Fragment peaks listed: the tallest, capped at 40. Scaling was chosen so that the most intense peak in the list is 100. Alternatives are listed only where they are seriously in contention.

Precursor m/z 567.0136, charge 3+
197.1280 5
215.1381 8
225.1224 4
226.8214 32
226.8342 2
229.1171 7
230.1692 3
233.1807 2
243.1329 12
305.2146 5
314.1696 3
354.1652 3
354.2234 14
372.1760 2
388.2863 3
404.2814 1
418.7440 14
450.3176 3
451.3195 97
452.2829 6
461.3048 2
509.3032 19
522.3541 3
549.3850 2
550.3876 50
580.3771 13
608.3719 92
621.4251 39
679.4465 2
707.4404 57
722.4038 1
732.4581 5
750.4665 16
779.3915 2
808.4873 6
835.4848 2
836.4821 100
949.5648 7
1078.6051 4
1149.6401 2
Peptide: [TMTpro]-FGVVELEAVK[TMTpro]
How sure: almost certain
Chemical formula: C67[13C]14H133N13[15N]4O21; Error: -1.4 ppm; Cleavages seen: 9 of 9; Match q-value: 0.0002; Protein: cysteine desulfurase (spl1, Q6MNP8); Location: 145-154; Order taken from the database: none
Peak assignments: EL-CO internal = 215.1381, EL-H2O internal = 225.1224, VE internal = 229.1171, EL internal = 243.1329, whole tag = 305.2146, LEA internal = 314.1696, ELE-H2O internal = 354.1652, ELE internal = 372.1760, y1 = 451.3195, b1 = 452.2829, b2 = 509.3032, y2 = 550.3876, a3 = 580.3771, b3 = 608.3719, y3 = 621.4251, a4 = 679.4465, b4 = 707.4404, y4-H2O = 732.4581, y4 = 750.4665, a5 = 808.4873, b5 = 836.4821, b6 = 949.5648, b7 = 1078.6051, b8 = 1149.6401

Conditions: The sample derives from Bdellovibrio bacteriovorus HD100. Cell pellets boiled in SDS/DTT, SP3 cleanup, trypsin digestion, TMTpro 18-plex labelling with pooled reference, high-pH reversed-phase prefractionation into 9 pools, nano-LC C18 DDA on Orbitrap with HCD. Experimental condition: strain: HD100 and K-12 MG1655; material: cell pellet; genotype: wild type; medium: Ca/HEPES buffer. Digestion: trypsin. The measurements were made on Orbitrap Fusion Lumos.